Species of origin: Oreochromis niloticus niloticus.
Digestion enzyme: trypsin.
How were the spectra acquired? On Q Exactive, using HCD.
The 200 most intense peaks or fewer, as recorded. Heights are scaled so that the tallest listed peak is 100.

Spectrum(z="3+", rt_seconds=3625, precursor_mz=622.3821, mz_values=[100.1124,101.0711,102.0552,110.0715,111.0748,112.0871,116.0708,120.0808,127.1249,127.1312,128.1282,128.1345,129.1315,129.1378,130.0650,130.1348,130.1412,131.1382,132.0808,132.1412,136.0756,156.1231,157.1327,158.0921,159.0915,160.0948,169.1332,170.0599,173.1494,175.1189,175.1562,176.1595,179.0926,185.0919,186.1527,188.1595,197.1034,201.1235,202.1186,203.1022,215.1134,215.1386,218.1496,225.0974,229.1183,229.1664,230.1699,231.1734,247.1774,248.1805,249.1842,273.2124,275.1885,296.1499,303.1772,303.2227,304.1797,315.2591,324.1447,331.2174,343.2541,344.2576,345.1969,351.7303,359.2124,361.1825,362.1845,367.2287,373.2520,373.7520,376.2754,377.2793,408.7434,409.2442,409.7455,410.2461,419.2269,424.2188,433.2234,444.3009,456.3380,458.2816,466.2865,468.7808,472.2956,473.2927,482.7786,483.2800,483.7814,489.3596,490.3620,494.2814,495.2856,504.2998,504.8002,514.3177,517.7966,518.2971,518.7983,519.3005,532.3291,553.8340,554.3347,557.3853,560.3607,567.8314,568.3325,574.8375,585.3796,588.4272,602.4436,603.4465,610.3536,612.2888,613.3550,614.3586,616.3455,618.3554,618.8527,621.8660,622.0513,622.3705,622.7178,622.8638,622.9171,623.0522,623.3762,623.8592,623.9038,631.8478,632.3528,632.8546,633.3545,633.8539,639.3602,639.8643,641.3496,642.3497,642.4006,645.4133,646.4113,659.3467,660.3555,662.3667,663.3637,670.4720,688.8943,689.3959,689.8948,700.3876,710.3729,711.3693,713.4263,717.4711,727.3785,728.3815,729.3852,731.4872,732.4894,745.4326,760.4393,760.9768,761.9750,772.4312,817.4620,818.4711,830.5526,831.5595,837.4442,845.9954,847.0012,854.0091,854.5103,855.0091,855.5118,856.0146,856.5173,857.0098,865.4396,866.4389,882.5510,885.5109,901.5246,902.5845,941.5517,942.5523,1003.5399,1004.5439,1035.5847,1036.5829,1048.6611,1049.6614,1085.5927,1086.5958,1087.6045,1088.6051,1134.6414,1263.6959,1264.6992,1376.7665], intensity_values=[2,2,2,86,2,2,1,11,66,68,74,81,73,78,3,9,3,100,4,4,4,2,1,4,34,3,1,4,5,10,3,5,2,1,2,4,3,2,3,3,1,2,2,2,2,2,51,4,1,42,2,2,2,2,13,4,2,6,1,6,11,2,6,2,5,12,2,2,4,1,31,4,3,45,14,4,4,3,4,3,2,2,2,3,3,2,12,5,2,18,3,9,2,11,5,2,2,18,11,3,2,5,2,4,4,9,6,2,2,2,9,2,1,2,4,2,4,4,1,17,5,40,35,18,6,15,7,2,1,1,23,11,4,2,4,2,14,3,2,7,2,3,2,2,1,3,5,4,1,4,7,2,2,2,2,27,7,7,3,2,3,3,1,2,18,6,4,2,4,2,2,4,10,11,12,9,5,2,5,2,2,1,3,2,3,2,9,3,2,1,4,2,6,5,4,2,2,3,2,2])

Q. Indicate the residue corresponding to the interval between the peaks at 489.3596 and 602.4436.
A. That is a gap of 113.0840, so it matches leucine or isoleucine (L/I) (residue mass 113.0841).

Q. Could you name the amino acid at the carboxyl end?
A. Lysine, K.

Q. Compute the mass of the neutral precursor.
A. 1864.124 Da; that is (m/z − 1.00728) times 3.

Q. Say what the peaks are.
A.
reporter ion: 131.1382
reporter ion: 128.1345
reporter ion: 129.1378
reporter ion: 128.1282
reporter ion: 129.1315
reporter ion: 127.1312
reporter ion: 127.1249
intact tag: 230.1699
b_3^2: 409.2442
y_1: 376.2754
b_7^2: 632.3528
b_5^2: 518.2971
y_2: 489.3596
b_3^2 isotope: 409.7455
b_4^2: 482.7786
b_5^2 isotope: 518.7983
b_7^2 isotope: 632.8546
immonium F: 120.0808
reporter ion: 130.1348
b_6^2: 567.8314
y_3: 602.4436
y_4: 731.4872
b_6^2 isotope: 568.3325
b_1: 345.1969
b_8^2: 688.8943
b_4^2 isotope: 483.2800
y_7: 1048.6611
intact tag isotope: 231.1734
b_7^2 2nd isotope: 633.3545
reporter ion isotope: 132.1412
b_8^2 isotope: 689.3959
y_1 isotope: 377.2793
y_5: 830.5526
b_3^2 2nd isotope: 410.2461
y_4 isotope: 732.4894
y_2 isotope: 490.3620
y_9^2: 760.9768
reporter ion: 130.1412
b_5^2 2nd isotope: 519.3005
b_7: 1263.6959
y_5 isotope: 831.5595
b_5: 1035.5847
immonium E: 102.0552
b_4^2 2nd isotope: 483.7814
b_7 isotope: 1264.6992
y_7 isotope: 1049.6614
b_2^2: 351.7303
b_9^2: 745.4326
y_3 isotope: 603.4465
b_7^2 3rd isotope: 633.8539
b_8^2 2nd isotope: 689.8948
b_5 isotope: 1036.5829

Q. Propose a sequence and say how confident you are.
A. {"[TMT6plex]-DK[TMT6plex]DFAVEIIK[TMT6plex]": 0.98}

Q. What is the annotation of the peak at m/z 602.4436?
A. It is y_3 at m/z 602.4436: the last 3 residues (IIK), charge 1+.

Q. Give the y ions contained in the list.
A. y1, y2, y3, y4, y5, y7 and y9.

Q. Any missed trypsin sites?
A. 1, namely after K2.

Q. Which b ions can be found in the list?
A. b1, b2, b3, b4, b5, b6, b7, b8 and b9.